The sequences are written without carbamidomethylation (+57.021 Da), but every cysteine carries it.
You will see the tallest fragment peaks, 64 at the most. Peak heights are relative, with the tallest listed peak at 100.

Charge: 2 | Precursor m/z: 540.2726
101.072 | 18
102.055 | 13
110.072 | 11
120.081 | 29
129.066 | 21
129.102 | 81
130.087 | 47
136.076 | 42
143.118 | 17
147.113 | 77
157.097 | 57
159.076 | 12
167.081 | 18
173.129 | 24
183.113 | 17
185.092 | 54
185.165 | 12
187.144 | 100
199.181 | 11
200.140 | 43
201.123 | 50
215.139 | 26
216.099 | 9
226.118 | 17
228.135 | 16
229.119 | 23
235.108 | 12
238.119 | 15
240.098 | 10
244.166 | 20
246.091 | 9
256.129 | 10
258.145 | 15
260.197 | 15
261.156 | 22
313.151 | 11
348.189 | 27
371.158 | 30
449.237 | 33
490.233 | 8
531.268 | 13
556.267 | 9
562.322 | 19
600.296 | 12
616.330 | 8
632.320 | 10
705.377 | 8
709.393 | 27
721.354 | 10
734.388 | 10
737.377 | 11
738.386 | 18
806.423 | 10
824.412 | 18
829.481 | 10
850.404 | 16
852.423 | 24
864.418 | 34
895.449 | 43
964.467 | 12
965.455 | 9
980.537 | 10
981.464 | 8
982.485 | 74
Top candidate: PSADFLTSNK
ID confidence: confident, 99%
Other possibilities: none close
Modified residues: none; Calculated mass: 1078.5295 Da; Precursor mass error: +1.1 ppm; Explained intensity: 58%; Protein match: Dedicator of cytokinesis protein 9 (DOCK9, Q9BZ29); Protein positions: 946-955; Observed mass: 1078.531 Da; Order not shown by the fragments: none
Annotation: 187.144 = int(LT-CO); 129.102 = y1-H2O; 147.113 = y1; 982.485 = y9; 157.097 = a2; 185.092 = b2; 130.087 = y1-NH3; 895.449 = y8; 449.237 = y4; 371.158 = b4; 120.081 = Imm-F; 709.393 = y6; 348.189 = y3; 215.139 = int(LT); 261.156 = y2; 562.322 = y5; 167.081 = b2-H2O; 824.412 = y7; 228.135 = a3; 238.119 = b3-H2O; 531.268 = precursor-H2O++; 159.076 = int(SA); 964.467 = y9-H2O; 256.129 = b3; 965.455 = y9-NH3

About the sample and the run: Sample species: Homo sapiens. Sample details: material: colorectal tissue, microdissected cells (FFPE); clinical group: cancer. The protein sample was treated with trypsin for digestion. The spectra were recorded with HCD fragmentation.